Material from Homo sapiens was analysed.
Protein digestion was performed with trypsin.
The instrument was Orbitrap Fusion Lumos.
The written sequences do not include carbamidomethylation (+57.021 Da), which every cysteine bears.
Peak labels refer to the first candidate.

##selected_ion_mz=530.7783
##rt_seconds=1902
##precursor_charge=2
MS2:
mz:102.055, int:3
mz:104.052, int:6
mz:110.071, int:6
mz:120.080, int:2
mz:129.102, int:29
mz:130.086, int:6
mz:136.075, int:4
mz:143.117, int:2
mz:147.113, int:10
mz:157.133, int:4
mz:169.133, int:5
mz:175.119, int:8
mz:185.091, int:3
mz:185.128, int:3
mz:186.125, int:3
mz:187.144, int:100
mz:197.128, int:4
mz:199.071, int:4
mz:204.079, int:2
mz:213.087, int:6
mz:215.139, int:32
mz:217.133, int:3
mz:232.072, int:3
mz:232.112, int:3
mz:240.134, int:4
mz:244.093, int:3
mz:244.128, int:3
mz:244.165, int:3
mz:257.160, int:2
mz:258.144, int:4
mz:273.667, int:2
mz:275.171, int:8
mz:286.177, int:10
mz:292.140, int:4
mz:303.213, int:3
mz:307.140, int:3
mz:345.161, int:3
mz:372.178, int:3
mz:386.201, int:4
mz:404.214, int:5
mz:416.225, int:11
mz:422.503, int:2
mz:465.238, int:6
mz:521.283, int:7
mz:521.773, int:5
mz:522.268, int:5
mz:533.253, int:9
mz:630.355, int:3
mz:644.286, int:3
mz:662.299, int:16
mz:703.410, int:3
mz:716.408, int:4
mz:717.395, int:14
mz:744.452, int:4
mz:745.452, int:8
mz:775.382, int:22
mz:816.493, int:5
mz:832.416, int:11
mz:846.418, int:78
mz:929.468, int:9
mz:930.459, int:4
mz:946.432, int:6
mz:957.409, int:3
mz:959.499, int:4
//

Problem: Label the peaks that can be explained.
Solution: y1+ +K = 147.113, y2+ +Q = 275.171, y3+ +E = 404.214, y4+ +E = 533.253, y5+ +E = 662.299, y6+ +L = 775.382, y7+ +A = 846.418, y8+ +L = 959.499, b2+ +TL = 215.139, b3+ +A = 286.177, y1-H2O+ = 129.102, y1-NH3+ = 130.086, y2-H2O+ = 257.160, y2-NH3+ = 258.144, y3-H2O+ = 386.201, y5-H2O+ = 644.286, b2-H2O+ = 197.128, a2+ = 187.144, p-H2O++ = 521.773, p-NH3++ = 522.268, int LA-CO = 157.133, int LA = 185.128, int LEE = 372.178, imm E = 102.055

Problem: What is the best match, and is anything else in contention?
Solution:
  TLALEEEQK	99%

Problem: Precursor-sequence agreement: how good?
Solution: Error in ppm: -2.6 (calculated m/z 530.7797).

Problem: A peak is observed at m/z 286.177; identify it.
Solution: m/z 286.177 is identified as b3+, representing the first 3 residues (TLA), charge 1+.

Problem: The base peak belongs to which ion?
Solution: Identity of m/z 187.144: a2+ - the first 2 residues (TL), charge 1+, minus CO.